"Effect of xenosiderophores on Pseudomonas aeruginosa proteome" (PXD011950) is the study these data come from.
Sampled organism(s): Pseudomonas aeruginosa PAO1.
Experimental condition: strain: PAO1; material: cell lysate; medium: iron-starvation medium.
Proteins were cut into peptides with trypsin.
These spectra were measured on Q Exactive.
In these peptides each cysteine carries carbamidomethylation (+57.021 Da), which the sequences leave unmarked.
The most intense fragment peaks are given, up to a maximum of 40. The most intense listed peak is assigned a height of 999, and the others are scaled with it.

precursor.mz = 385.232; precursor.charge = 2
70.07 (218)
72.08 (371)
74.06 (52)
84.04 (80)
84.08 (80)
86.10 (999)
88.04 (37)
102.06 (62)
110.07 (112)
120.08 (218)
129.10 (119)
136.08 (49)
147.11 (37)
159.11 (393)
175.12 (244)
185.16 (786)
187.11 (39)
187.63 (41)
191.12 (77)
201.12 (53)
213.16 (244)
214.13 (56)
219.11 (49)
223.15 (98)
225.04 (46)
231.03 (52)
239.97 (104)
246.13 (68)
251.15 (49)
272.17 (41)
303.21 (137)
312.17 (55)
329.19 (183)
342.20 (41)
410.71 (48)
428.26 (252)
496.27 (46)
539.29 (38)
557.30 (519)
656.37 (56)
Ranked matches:
1) LVEVGPR (confidence 50%)
2) IVEVGPR (confidence 50%)
I/L variants: identical fragment masses.
Fragment assignments for the first candidate: 70.07: Imm-P; 72.08: Imm-V; 84.04: Imm-E-H2O; 86.10: Imm-L/I; 102.06: Imm-E; 175.12: y1; 185.16: a2; 213.16: b2; 272.17: y2; 312.17: y3-NH3; 329.19: y3; 342.20: b3; 428.26: y4; 539.29: y5-H2O; 557.30: y5; 656.37: y6